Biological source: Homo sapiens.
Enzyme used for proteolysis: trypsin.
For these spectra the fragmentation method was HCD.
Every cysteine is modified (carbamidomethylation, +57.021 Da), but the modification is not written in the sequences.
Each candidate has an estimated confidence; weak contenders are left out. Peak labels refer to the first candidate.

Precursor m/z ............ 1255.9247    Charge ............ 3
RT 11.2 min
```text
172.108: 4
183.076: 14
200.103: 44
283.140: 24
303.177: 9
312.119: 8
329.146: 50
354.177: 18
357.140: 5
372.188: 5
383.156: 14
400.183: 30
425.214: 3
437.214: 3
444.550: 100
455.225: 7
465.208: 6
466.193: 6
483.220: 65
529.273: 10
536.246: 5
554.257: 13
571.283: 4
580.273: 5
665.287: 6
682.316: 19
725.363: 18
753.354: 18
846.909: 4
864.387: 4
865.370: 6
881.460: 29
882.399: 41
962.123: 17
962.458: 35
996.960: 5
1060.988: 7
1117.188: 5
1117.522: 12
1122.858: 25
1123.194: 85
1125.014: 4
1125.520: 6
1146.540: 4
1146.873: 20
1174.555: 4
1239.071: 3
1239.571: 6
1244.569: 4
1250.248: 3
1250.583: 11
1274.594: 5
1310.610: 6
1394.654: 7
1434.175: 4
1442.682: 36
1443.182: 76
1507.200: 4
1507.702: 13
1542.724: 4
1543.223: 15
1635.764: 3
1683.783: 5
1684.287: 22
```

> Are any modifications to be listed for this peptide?
None to report.

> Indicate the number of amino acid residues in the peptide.
36 amino acid residues.

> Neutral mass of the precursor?
The expression (m/z − 1.00728) × 3 evaluates to 3764.752 Da.

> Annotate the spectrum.
- y27^2 isotope, 1443.182
- int(PGQAE), 483.220
- b3, 329.146
- b2, 200.103
- b9, 882.399
- y27^2, 1442.682
- b4, 400.183
- y7, 881.460
- int(PGQ), 283.140
- b7, 682.316
- int(APGQ), 354.177
- b8, 753.354
- y12^2, 725.363
- b2-NH3, 183.076
- b4-NH3, 383.156
- b6, 554.257
- b30^2 isotope, 1507.702
- p-NH3^3 isotope, 1250.583
- y4, 529.273
- y2, 303.177
- b3-NH3, 312.119
- y19^2, 1060.988
- y22^2 isotope, 1239.571
- y20^2 isotope, 1125.520
- b9-NH3, 865.370
- b7-NH3, 665.287
- y32^2, 1683.783
- b6-H2O, 536.246
- y17^2, 996.960
- y23^2, 1274.594
- a4, 372.188
- int(PGQAEP), 580.273
- y27-NH3^2, 1434.175
- y14^2, 846.909
- b30^2, 1507.200
- y21^2, 1174.555
- y29^2, 1542.724
- a2, 172.108
- b9-H2O, 864.387
- y33^3, 1146.540
- y20^2, 1125.014
- p-NH3^3, 1250.248
- y22^2, 1239.071

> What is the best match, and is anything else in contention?
AQEAPGQAEPPAAAEVQGAGNENEPREADKSHPEQR (0.99)